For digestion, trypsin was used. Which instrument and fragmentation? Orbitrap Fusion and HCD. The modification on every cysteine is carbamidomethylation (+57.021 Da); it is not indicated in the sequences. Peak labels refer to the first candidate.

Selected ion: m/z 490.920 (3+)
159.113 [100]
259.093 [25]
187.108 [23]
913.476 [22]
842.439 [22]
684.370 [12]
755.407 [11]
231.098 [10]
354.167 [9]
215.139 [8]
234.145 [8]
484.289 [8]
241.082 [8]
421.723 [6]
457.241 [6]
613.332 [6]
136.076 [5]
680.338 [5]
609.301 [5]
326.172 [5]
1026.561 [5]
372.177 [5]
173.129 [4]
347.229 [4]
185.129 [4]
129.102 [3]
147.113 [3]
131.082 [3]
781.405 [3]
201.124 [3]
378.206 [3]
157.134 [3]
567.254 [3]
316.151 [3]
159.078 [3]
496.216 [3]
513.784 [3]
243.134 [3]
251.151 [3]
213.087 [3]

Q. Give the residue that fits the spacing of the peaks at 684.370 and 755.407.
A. The step is 71.037; alanine (A) has residue mass 71.037 and matches it.

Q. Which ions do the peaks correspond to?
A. y1 147.113 | y2 234.145 | y3 347.229 | y4 484.289 | y5 613.332 | y6 684.370 | y7 755.407 | y7++ 378.206 | y8 842.439 | y8++ 421.723 | y9 913.476 | y9++ 457.241 | y10 1026.561 | y10++ 513.784 | b2 187.108 | b3 316.151 | y1-H2O 129.102 | a2 159.113 | int AS-CO 131.082 | int IA-CO 157.134 | int AS 159.078 | int LS-CO 173.129 | int IA 185.129 | int LS 201.124 | int EI-CO 215.139 | int EE-CO 231.098 | int EE-H2O 241.082 | int EI 243.134 | int HL 251.151 | int EE 259.093 | int EEI-H2O 354.167 | int EEI 372.177

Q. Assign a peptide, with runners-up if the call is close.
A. SVEEIASAAEHLSK (high, 99%)

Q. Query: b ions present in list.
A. b2 and b3.

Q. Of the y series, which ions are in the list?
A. y1, y2, y3, y4, y5, y6, y7, y8, y9 and y10.